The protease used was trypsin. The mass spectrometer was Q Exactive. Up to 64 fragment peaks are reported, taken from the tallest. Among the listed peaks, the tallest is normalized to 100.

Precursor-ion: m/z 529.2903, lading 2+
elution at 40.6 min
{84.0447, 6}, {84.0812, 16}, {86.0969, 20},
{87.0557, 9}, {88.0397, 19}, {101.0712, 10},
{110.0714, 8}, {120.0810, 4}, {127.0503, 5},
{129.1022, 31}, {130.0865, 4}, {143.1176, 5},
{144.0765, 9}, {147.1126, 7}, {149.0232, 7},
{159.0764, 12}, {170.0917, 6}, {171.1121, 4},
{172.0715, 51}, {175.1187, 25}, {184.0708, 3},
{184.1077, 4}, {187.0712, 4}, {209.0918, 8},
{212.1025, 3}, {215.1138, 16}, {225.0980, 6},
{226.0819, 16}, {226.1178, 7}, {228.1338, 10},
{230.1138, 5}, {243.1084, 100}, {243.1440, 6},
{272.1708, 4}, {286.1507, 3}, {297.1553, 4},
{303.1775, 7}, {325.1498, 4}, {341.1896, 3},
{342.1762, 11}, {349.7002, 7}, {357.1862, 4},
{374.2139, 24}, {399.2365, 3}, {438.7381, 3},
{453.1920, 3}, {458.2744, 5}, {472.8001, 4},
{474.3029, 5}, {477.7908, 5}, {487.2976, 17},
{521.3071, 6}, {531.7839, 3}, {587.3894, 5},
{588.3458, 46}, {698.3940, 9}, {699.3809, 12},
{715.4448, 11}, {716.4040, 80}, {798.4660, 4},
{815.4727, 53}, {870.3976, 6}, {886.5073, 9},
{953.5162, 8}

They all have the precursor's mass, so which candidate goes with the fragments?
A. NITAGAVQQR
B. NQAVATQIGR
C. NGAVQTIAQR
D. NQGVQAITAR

Answer: C (NGAVQTIAQR). Matched b and y ions stand at 3 for A, 3 for B, 11 for C and 3 for D.

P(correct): 0.99
Peak identities: 175.1187 (y1); 303.1775 (y2); 374.2139 (y3); 487.2976 (y4); 588.3458 (y5); 716.4040 (y6); 815.4727 (y7); 886.5073 (y8); 172.0715 (b2); 243.1084 (b3); 342.1762 (b4); 286.1507 (y2-17); 357.1862 (y3-17); 698.3940 (y6-18); 699.3809 (y6-17); 349.7002 (y6-18^2+); 399.2365 (y7-18^2+); 225.0980 (b3-18); 226.0819 (b3-17); 325.1498 (b4-17); 87.0557 (a1); 144.0765 (a2); 215.1138 (a3); 143.1176 (AV-28 internal); 171.1121 (AV internal); 212.1025 (QT-18 internal); 228.1338 (VQ internal); 230.1138 (QT internal); 84.0447 (immonium Q-17); 86.0969 (immonium L/I); 101.0712 (immonium Q)